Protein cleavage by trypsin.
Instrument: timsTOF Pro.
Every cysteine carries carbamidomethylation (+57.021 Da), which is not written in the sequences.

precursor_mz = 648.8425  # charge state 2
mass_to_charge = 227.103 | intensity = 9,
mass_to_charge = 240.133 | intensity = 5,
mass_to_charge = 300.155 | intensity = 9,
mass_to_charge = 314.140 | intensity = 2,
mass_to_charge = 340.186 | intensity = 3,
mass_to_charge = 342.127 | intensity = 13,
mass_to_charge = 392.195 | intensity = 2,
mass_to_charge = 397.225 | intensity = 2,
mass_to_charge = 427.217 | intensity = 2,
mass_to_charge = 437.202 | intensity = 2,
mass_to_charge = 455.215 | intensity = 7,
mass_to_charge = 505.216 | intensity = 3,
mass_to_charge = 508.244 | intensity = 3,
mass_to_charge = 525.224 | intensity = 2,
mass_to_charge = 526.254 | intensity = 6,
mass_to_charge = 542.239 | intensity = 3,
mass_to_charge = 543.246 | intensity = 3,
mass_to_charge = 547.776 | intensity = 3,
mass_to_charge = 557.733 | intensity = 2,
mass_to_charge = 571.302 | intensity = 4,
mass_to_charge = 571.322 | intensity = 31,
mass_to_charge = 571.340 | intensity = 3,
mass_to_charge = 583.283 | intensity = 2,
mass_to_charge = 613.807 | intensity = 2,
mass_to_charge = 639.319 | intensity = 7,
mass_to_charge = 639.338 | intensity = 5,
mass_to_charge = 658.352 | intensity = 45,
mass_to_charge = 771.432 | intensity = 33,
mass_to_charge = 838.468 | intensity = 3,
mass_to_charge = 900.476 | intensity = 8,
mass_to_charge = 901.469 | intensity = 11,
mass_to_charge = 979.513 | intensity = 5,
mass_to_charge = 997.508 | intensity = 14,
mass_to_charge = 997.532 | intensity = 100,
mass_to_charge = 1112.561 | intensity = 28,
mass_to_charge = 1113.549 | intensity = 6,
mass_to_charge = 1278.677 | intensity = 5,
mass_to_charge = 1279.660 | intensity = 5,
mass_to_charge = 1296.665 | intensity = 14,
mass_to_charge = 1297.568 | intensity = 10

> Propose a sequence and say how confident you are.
{"LADPELSPEAVR": 0.99}

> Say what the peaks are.
227.103 → internal PE
300.155 → b3
340.186 → internal PEL
342.127 → internal DPE
427.217 → internal PELS
455.215 → internal DPEL
508.244 → b5-H2O
526.254 → b5
547.776 → y10-H2O++
571.322 → y5
639.338 → b6
658.352 → y6
771.432 → y7
900.476 → y8
979.513 → y9-H2O
997.532 → y9
1112.561 → y10

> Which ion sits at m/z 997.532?
m/z 997.532 is y9: the last 9 residues (PELSPEAVR), charge 1+.